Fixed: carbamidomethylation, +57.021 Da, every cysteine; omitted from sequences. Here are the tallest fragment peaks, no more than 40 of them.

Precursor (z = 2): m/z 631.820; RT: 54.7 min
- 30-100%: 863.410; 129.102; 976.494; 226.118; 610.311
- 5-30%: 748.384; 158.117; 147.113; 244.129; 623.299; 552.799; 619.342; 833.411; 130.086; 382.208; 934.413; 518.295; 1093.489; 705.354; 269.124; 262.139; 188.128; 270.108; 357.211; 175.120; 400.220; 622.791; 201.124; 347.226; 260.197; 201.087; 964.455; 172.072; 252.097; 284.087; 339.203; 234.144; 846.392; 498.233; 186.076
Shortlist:
* (+43.01)-DKLDETGNSLK (90%)
Explained intensity: 64%
Cleavages seen: 9 of 10
Source protein: DNA topoisomerase 2-alpha (TOP2A, P11388)
Protein positions: 277-287
Protein's organism: Homo sapiens
Precursor neutral mass: 1261.625 Da
Residues whose order the peaks leave open: G7-N8
Interpreted peaks:
m/z 863.410: y8
m/z 129.102: y1-H2O
m/z 976.494: y9
m/z 748.384: y7
m/z 147.113: y1
m/z 623.299: p-NH3++
m/z 552.799: y10++
m/z 619.342: y6
m/z 130.086: y1-NH3
m/z 382.208: b3-H2O
m/z 518.295: y5
m/z 269.124: b2-H2O
m/z 270.108: b2-NH3
m/z 357.211: int KLD
m/z 400.220: b3
m/z 201.124: int SL
m/z 347.226: y3
m/z 260.197: y2
m/z 172.072: int GN
m/z 846.392: y8-NH3

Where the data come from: Sampled organism(s): Homo sapiens. The sample: run type: fraction series; strain: HEK293; material: cells; dose: 250 µg peptide; fraction: 01. Protein digestion was performed with trypsin. The peptide ions were fragmented by HCD.